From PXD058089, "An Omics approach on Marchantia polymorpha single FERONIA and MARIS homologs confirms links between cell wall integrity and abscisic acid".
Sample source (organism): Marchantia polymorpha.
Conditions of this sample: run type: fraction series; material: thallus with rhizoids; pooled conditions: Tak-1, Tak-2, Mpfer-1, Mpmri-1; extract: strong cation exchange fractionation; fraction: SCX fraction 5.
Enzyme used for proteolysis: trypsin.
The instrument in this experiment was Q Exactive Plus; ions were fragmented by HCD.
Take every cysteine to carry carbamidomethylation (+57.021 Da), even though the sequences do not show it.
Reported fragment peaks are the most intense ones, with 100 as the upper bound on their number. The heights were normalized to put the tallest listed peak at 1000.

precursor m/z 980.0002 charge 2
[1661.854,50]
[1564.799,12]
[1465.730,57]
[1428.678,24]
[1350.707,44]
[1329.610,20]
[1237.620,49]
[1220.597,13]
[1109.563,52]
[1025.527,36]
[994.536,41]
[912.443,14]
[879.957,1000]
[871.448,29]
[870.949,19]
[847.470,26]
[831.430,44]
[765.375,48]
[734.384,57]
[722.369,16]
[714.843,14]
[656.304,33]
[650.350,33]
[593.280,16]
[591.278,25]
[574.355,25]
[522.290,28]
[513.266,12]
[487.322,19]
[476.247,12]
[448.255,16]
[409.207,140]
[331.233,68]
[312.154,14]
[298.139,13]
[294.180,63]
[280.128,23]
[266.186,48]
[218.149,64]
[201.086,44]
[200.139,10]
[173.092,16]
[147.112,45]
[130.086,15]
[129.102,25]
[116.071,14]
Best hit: EAPPVDLQDFICSGVLAK (prob. 99%)
Mods: only the fixed ones
Error: +2.0 ppm
Matched intensity: 88%
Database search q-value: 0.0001
Stretches of unproven order: E1-A2, G14-V15
What each peak is:
129.102	y1-18
130.086	y1-17
147.112	y1
173.092	a2
200.139	y2-18
201.086	b2
218.149	y2
280.128	b3-18
294.180	internal PPV
298.139	b3
312.154	internal PVD
331.233	y3
409.207	internal PPVD
476.247	b5-18
487.322	y5
522.290	internal PPVDL
574.355	y6
591.278	b6-18
650.350	internal PPVDLQ
722.369	b7
734.384	y7
831.430	y15^2
847.470	y8
870.949	y16-18^2
871.448	y16-17^2
879.957	y16^2
994.536	y9
1109.563	y10
1220.597	y11-17
1237.620	y11
1350.707	y12
1465.730	y13
1564.799	y14
1661.854	y15